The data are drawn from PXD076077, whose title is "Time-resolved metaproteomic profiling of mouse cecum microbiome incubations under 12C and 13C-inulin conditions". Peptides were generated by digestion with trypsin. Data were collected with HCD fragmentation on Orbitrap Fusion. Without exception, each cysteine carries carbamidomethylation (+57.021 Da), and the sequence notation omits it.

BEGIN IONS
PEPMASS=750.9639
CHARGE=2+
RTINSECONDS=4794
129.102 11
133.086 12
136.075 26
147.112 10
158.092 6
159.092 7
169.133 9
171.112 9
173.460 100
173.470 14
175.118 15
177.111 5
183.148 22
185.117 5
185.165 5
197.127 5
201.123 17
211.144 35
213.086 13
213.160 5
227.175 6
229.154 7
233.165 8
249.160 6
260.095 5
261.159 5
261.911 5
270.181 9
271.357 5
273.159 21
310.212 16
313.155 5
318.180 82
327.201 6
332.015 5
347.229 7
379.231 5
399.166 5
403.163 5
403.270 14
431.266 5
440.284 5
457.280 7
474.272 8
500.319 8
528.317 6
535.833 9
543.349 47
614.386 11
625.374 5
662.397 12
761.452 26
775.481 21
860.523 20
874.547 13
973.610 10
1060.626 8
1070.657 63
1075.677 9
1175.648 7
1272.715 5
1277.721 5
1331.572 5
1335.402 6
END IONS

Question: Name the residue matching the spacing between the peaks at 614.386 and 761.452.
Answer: The separation is 147.066, consistent with phenylalanine (F) at residue mass 147.068.

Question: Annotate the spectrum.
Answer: 129.102 [y1-H2O], 147.112 [y1], 171.112 [b2], 310.212 [int PLV], 318.180 [b3], 347.229 [y3], 403.270 [a4], 431.266 [b4], 457.280 [int PLVF], 500.319 [a5], 528.317 [b5], 535.833 [y10²⁺], 543.349 [y5], 614.386 [y6], 761.452 [y7], 860.523 [y8], 973.610 [y9], 1070.657 [y10]

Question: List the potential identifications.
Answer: LGFLPLVFAPVSLK (prob. 99%)

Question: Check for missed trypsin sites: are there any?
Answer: No.

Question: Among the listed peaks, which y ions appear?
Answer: y1, y3, y5, y6, y7, y8, y9 and y10.

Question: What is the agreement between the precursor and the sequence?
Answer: Calculation gives m/z 750.9631, hence an error of +1.1 ppm.